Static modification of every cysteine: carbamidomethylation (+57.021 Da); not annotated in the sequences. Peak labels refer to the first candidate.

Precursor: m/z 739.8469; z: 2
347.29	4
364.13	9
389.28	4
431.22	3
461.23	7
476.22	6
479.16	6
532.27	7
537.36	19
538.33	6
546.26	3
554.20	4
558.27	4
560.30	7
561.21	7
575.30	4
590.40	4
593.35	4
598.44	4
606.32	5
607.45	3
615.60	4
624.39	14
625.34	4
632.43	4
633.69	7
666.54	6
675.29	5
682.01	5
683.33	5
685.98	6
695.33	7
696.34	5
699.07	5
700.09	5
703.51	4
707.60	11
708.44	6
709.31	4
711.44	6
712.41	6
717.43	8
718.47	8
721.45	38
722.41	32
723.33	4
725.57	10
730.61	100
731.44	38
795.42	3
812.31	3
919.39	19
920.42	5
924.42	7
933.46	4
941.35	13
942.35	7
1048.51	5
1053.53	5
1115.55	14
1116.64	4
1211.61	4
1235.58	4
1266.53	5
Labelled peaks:
ion	m/z
y3	347.29
b4	431.22
y4	461.23
b5	546.26
y5	590.40
precursor-H2O(2+)	730.61
y8	933.46
y9	1048.51
b10-NH3	1115.55
b10-NH3 M+1	1116.64
y11	1266.53
Peptide matches: {"[Delta:H(2)C(2)]-VSAM[Oxidation]DNTQENSLK": "very likely, 85%"}
Modifications: an acetaldehyde adduct on the N-terminus and oxidation on M4
Monoisotopic mass: 1477.6719 Da
Precursor error: +5.0 ppm
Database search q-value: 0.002
Precursor neutral mass: 1477.679 Da
Stretches of unproven order: V1-S2, A3-M4, N6-Q8, S11-K13

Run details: Instrument used: Orbitrap Fusion ETD. Fragmentation used: CID. Expect fragment mass errors of up to 0.5 m/z. These are synthetic peptides, not a digest.